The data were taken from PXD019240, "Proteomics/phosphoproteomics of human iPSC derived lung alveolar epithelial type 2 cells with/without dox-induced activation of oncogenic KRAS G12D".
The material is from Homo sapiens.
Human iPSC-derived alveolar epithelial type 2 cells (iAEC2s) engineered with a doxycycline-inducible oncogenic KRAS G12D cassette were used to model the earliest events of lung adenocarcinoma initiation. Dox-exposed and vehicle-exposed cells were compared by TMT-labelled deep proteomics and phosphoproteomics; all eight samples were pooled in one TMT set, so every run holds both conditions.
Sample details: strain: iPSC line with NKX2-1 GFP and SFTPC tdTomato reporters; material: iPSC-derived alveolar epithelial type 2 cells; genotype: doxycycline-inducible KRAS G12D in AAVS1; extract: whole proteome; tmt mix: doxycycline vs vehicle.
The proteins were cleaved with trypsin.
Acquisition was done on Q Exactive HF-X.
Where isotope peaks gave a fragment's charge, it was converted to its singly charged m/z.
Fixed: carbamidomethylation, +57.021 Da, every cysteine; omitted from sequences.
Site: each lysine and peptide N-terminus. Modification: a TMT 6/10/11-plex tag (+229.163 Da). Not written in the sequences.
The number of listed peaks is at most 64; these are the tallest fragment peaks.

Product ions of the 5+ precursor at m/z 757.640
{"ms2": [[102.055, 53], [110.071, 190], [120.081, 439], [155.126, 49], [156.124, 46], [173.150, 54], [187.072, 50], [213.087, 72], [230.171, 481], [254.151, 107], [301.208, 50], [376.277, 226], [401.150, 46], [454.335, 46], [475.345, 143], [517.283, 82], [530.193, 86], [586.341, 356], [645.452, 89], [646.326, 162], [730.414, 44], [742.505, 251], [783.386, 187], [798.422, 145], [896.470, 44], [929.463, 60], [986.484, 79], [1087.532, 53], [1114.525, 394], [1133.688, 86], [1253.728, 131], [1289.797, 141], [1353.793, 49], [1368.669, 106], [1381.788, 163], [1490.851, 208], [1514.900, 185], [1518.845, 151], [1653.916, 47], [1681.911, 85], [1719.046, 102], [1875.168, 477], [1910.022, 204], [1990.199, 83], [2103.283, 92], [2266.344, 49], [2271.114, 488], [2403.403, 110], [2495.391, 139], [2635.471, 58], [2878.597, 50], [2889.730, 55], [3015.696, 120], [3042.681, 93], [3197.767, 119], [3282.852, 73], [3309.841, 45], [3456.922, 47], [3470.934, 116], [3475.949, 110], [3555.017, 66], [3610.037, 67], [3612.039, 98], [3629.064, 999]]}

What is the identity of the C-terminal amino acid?
That is lysine (K).

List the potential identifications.
ASEEHLKQHYIDLKDRPFFPGLVK [0.99]

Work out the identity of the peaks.
102.055 is Imm-E, 110.071 is Imm-H, 120.081 is Imm-F, 230.171 is whole tag, 301.208 is b1, 376.277 is y1, 475.345 is y2, 517.283 is b3, 645.452 is y4, 646.326 is b4, 742.505 is y5, 783.386 is b5, 896.470 is b6, 1133.688 is y8, 1253.728 is b7, 1289.797 is y9, 1353.793 is a8, 1381.788 is b8, 1490.851 is a9, 1518.845 is b9, 1653.916 is a10, 1681.911 is b10, 1875.168 is y12, 1910.022 is b12, 1990.199 is y13, 2103.283 is y14, 2266.344 is y15, 2403.403 is y16, 2495.391 is b15, 2878.597 is b18-NH3, 3042.681 is b19, 3309.841 is b22

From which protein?
Putative nucleoside diphosphate kinase (NME2P1, O60361), residues 28 to 51 (other genes whose proteins hold it: 1).

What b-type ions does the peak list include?
b1, b3, b4, b5, b6, b7, b8, b9, b10, b12, b15, b19 and b22.

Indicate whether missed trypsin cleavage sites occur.
2; cleavage was missed after K7 and K14.